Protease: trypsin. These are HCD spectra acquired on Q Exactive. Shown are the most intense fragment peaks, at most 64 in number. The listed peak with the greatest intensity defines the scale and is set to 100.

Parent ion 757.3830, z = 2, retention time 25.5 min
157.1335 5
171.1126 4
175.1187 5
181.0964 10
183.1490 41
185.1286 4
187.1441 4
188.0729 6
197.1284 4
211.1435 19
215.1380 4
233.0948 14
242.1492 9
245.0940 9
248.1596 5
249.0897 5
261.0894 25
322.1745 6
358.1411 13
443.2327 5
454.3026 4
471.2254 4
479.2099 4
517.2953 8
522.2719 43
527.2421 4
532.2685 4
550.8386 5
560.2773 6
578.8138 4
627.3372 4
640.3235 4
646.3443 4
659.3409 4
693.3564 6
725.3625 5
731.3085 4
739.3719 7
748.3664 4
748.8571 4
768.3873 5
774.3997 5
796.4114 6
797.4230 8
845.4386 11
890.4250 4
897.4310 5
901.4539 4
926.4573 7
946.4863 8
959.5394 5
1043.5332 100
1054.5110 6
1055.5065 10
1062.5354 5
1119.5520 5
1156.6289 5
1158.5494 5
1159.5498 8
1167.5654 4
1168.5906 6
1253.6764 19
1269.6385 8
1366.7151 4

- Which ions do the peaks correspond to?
  - 183.1490: PL-CO internal
- 211.1435: PL internal
- 233.0948: a2
- 242.1492: LQ internal
- 261.0894: b2
- 358.1411: b3
- 443.2327: a4
- 471.2254: b4
- 517.2953: y4
- 522.2719: y9 2+
- 527.2421: PTAQE internal
- 578.8138: y10 2+
- 627.3372: y11 2+
- 646.3443: y5
- 748.3664: precursor-H2O 2+
- 748.8571: precursor-NH3 2+
- 774.3997: y6
- 845.4386: y7
- 946.4863: y8
- 1043.5332: y9
- 1156.6289: y10
- 1253.6764: y11

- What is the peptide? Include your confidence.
  MEPLPTAQELQEK, 99%

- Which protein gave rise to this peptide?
  S-acyltransferase (LOC104223780, A0A1U7W4P9, Nicotiana sylvestris), residues 316 to 328; the same sequence is also encoded elsewhere (other genes: 1).